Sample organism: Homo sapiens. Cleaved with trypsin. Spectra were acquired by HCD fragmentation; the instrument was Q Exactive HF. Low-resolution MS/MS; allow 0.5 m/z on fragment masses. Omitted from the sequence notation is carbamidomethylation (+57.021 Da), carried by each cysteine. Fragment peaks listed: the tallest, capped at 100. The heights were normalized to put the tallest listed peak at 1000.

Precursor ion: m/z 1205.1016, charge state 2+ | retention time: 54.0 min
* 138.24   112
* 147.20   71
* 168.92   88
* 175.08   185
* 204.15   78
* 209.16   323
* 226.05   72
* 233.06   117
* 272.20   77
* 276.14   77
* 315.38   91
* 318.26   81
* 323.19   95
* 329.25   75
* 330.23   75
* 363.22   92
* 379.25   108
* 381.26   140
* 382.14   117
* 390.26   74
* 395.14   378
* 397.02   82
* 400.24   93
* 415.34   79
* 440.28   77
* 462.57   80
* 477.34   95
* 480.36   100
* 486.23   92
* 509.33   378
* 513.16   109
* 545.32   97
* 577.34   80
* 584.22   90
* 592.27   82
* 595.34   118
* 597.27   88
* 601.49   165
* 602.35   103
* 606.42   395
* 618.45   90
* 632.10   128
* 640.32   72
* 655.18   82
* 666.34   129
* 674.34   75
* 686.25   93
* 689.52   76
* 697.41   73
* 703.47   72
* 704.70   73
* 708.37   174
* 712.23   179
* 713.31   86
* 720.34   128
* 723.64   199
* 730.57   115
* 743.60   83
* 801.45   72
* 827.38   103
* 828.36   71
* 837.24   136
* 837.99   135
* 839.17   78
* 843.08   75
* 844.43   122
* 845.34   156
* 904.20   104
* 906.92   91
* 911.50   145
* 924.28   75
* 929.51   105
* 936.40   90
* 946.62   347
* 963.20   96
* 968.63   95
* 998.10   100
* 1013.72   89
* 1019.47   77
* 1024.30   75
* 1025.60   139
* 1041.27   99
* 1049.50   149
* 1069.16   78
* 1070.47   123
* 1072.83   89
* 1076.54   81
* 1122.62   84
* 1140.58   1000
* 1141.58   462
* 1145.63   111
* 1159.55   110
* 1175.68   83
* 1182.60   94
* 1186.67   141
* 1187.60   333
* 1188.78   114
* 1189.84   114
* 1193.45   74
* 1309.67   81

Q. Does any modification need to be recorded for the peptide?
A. No modification to report.

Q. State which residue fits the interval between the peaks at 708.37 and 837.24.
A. It works out to 128.87, which fits glutamate (E) (residue mass 129.04).

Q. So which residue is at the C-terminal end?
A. Residue: lysine (K).

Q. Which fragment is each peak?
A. 147.20 is y1 +K, 315.38 is y3 +AP, 509.33 is y5 +PP, 606.42 is y6 +P, 720.34 is y7 +N, 946.62 is y9 +PE, 209.16 is b2 +AH, 395.14 is b3 +W, 595.34 is b5 +LS, 708.37 is b6 +I, 837.24 is b7 +E, 1182.60 is b10 +GCQ, 640.32 is b11^2+ +P, 226.05 is y2-H2O, 703.47 is y7-NH3, 929.51 is y9-NH3, 577.34 is b5-H2O, 480.36 is a4

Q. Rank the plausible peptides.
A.
- AHWLSIEGCQPAIPENPPPAPK | 0.99

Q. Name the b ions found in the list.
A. b2, b3, b5, b6, b7, b10 and b11.

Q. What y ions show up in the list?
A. y1, y3, y5, y6, y7 and y9.